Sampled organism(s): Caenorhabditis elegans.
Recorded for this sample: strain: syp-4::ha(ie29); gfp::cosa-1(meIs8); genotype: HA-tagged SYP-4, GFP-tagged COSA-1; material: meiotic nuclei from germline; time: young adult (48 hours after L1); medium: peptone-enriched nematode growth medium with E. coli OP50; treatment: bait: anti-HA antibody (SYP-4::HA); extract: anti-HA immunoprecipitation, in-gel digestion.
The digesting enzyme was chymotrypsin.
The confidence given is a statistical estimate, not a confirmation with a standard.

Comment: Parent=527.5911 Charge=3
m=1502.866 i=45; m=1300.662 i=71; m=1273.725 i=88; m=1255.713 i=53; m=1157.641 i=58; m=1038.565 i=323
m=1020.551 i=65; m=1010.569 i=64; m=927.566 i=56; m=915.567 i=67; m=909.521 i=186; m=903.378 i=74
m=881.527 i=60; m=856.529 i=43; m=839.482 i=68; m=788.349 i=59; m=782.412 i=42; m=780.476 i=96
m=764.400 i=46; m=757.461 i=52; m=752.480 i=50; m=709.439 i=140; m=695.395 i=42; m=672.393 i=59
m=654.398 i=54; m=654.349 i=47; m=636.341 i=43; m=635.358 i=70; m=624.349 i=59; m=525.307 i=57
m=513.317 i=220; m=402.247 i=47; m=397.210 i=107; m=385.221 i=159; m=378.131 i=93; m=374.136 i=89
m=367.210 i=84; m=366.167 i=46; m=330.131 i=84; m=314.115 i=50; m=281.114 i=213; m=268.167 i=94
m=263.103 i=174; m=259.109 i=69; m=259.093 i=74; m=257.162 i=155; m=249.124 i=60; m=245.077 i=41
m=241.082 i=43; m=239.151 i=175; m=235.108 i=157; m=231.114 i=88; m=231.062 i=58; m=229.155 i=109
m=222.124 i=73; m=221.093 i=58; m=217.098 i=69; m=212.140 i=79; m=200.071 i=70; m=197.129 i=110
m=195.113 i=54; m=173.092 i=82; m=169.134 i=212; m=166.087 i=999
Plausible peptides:
#1 KQQKPVAEEFDDF, probability 0.99
Modified residues: none; Formula: C71H105N17O24; Mass error: -0.2 ppm; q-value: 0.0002; Protein match: Fcf2 pre-rRNA processing C-terminal domain-containing protein (CELE_Y49F6B.2, Q9N4U1); Residues: 35-47; Peptide ends: one end was not made by the enzyme
Fragment matches:
- 166.087: y1
- 169.134: int PV-28
- 197.129: int PV
- 231.062: int DD
- 239.151: b2-18
- 241.082: int EE-18
- 257.162: b2
- 259.093: int EE
- 263.103: y2-18
- 268.167: int PVA
- 281.114: y2
- 330.131: int AEE
- 367.210: b3-18
- 378.131: y3-18
- 385.221: b3
- 397.210: int PVAE
- 513.317: b4
- 709.439: b6
- 752.480: a7
- 780.476: b7
- 881.527: a8
- 909.521: b8
- 1010.569: a9
- 1020.551: b9-18
- 1038.565: b9
- 1300.662: b11